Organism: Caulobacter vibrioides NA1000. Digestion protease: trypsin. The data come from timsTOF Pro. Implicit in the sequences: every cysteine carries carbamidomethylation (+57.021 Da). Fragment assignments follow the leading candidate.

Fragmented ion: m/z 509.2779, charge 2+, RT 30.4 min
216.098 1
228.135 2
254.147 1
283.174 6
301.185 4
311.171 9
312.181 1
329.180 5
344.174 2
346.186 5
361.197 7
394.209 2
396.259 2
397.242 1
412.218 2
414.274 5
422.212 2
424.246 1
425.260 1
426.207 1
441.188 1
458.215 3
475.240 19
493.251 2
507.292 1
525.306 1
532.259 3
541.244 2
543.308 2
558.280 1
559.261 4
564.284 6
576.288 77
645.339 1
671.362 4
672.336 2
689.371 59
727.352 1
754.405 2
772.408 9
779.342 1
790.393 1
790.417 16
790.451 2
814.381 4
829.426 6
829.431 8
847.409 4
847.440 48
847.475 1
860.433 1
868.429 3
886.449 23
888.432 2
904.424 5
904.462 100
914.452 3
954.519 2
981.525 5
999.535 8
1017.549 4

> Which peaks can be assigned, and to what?
361.197 -> y2 +WR, 475.240 -> y3 +N, 576.288 -> y4 +T, 689.371 -> y5 +L, 790.417 -> y6 +T, 847.440 -> y7 +G, 904.462 -> y8 +G, 228.135 -> b3 +LGG, 329.180 -> b4 +T, 543.308 -> b6 +LT, 344.174 -> y2-17, 458.215 -> y3-17, 558.280 -> y4-18, 559.261 -> y4-17, 671.362 -> y5-18, 772.408 -> y6-18, 829.431 -> y7-18, 886.449 -> y8-18, 311.171 -> b4-18, 525.306 -> b6-18, 301.185 -> a4, 1017.549 -> p, 216.098 -> int. TN

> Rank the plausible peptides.
LGGTLTNWR - very high

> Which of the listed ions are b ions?
b3, b4 and b6.

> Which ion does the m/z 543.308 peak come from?
The ion b6 gives the peak at m/z 543.308; it corresponds to the first 6 residues (LGGTLT), charge 1+.

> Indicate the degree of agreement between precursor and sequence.
+0.9 ppm, based on a calculated m/z of 509.2774.

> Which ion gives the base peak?
The m/z 904.462 peak is y8, meaning the last 8 residues (GGTLTNWR), charge 1+.